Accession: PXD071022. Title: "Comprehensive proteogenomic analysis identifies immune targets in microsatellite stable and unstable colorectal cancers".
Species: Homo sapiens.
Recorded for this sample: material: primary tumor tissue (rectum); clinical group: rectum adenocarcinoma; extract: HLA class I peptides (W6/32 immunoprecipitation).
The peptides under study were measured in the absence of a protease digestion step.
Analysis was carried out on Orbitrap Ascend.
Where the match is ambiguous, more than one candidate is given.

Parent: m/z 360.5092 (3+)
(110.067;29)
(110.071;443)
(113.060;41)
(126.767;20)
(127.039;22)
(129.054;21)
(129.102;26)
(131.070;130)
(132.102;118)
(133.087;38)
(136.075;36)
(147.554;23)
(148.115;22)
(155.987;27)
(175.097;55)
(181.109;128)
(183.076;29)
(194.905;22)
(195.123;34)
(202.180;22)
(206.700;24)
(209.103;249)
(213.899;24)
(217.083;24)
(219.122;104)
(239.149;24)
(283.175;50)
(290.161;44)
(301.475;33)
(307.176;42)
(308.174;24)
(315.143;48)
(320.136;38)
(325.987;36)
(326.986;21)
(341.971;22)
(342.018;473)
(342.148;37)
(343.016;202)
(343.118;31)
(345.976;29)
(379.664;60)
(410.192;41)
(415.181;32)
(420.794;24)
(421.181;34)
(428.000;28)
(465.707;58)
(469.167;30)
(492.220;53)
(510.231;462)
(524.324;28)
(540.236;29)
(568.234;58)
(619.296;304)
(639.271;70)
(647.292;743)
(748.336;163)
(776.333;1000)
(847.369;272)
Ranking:
- SEDTLTEATL, probability 70%
Observed mass: 1078.506 Da
Peak assignments: {"b7": 776.33, "b6": 647.29, "a6": 619.30, "b8": 847.37, "a7": 748.34, "y1": 132.10, "b2": 217.08}